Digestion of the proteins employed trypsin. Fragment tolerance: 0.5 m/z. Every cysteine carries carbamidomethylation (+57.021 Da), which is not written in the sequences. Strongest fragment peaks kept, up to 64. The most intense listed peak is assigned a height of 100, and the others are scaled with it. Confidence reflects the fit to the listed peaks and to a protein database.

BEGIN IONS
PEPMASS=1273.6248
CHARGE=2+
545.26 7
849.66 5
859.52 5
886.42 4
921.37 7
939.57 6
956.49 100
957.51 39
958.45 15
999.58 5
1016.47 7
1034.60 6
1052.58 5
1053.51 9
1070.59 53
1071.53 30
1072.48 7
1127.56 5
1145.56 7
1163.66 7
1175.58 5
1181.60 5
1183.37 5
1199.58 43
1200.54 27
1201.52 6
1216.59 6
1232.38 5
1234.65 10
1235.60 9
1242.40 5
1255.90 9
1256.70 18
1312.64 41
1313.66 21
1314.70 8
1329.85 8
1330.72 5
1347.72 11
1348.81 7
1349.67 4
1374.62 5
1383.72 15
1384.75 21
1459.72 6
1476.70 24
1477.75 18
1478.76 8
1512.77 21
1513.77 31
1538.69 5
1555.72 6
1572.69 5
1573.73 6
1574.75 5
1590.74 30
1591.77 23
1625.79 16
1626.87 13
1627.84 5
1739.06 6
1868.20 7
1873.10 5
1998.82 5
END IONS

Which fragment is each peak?
y10+ = 956.49 | y11+ = 1070.59 | y12+ = 1199.58 | y13+ = 1312.64 | y10+ isotope = 957.51 | y11+ isotope = 1071.53 | b15+ = 1590.74 | y12+ isotope = 1200.54 | b14+ = 1476.70 | b15+ isotope = 1591.77 | y13+ isotope = 1313.66 | y15+ = 1512.77 | b14+ isotope = 1477.75 | y16+ = 1625.79 | y14+ = 1383.72 | y16+ isotope = 1626.87 | b13+ = 1347.72 | b12+ = 1234.65 | b12+ isotope = 1235.60 | y11-NH3+ = 1053.51 | b13+ isotope = 1348.81 | b11+ = 1163.66 | b9+ = 921.37 | b10-H2O+ = 1016.47 | b11-H2O+ = 1145.56 | y6+ = 545.26 | b15-NH3+ = 1573.73 | b10+ = 1034.60 | b12-H2O+ = 1216.59 | y17+ = 1739.06 | b14-NH3+ = 1459.72 | y10-NH3+ = 939.57 | b15-H2O+ = 1572.69 | y9+ = 859.52 | y11-H2O+ = 1052.58 | b15-NH3+ isotope = 1574.75 | y12-H2O+ = 1181.60 | b18+ = 1873.10

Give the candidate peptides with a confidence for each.
GQFASTSEIIEALENPGQEGGGNLK
Assignment confidence: 99%
Next best: nothing close

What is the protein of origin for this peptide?
DZIP3-like HEPN domain-containing protein (A0A8W8JWX5), residues 482 to 506; it is shared, with other genes numbering 1.

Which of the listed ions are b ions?
b9, b10, b11, b12, b13, b14, b15 and b18.